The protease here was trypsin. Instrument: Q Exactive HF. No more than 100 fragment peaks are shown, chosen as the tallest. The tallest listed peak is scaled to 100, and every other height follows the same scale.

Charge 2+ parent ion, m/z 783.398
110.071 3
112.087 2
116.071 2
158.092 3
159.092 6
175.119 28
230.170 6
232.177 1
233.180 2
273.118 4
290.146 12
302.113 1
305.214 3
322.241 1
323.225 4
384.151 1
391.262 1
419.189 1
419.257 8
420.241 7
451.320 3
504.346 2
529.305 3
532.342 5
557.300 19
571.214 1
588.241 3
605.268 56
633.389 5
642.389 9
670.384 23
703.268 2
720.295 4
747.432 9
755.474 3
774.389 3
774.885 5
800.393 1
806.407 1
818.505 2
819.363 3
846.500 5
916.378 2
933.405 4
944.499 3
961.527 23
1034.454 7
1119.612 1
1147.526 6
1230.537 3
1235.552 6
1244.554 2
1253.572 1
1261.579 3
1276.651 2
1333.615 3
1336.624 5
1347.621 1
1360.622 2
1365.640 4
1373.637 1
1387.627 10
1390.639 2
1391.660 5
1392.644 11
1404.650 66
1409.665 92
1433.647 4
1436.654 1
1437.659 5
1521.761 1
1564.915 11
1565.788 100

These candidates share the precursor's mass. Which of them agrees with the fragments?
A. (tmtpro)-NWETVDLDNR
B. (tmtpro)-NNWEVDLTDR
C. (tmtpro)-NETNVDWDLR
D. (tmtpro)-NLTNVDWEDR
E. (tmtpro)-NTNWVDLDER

(tmtpro)-NLTNVDWEDR, listed as D. b and y ions that find a matching peak: 4 for A, 6 for B, 4 for C, 15 for D and 5 for E.

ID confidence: secure, 99%
Peak assignments:
  175.119 y_1
  290.146 y_2
  419.189 y_3
  605.268 y_4
  720.295 y_5
  819.363 y_6
  933.405 y_7
  1034.454 y_8
  419.257 b_1
  532.342 b_2
  633.389 b_3
  747.432 b_4
  846.500 b_5
  961.527 b_6
  1276.651 b_8
  158.092 y_1-NH3
  273.118 y_2-NH3
  588.241 y_4-NH3
  703.268 y_5-NH3
  916.378 y_7-NH3
  944.499 b_6-NH3
  391.262 a_1
  504.346 a_2
  818.505 a_5
  774.389 prec-H2O++
  774.885 prec-NH3++
  1565.788 prec
  112.087 immonium R-NH3
  159.092 immonium W
  305.214 intact tag